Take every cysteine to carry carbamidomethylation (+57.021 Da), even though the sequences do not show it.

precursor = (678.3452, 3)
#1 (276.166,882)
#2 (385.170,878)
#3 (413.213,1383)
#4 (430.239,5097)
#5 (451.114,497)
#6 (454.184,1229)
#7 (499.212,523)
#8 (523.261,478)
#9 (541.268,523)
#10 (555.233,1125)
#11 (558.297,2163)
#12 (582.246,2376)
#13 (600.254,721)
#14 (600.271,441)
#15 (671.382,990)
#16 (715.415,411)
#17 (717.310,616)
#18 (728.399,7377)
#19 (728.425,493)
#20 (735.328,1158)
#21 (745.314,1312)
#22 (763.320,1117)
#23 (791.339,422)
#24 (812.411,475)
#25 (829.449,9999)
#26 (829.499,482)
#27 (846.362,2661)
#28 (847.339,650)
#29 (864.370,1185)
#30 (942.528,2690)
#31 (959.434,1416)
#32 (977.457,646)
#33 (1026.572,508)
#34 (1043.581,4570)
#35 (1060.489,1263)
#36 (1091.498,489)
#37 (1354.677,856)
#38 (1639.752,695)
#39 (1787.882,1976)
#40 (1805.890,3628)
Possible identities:
1) NIPGETNTYTLTGLQPGTR, probability 99%
Elemental formula: C87H141N25O31
Mass error: -4.3 ppm
Explained intensity: 65%
Backbone bonds with an ion: 9 of 18
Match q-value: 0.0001
Observed mass: 2032.014 Da
Stretches of unproven order: N1-I2, P3-Y9, P16-G17, T18-R19
Assignments: 276.17 -> y2, 385.17 -> PGET internal, 413.21 -> y4-NH3, 430.24 -> y4, 499.21 -> PGETN internal, 541.27 -> y5-NH3, 558.30 -> y5, 671.38 -> y6, 728.40 -> y7, 829.45 -> y8, 942.53 -> y9, 1043.58 -> y10, 1091.50 -> b10, 1787.88 -> y17-H2O, 1805.89 -> y17

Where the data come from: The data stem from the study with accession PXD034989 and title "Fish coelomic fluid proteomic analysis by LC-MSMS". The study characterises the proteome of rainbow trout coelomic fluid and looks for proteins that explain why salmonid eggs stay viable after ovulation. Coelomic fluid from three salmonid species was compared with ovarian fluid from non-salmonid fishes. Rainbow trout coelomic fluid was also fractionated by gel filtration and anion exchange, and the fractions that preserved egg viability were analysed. Protease: trypsin. Note that the instrument was timsTOF Pro.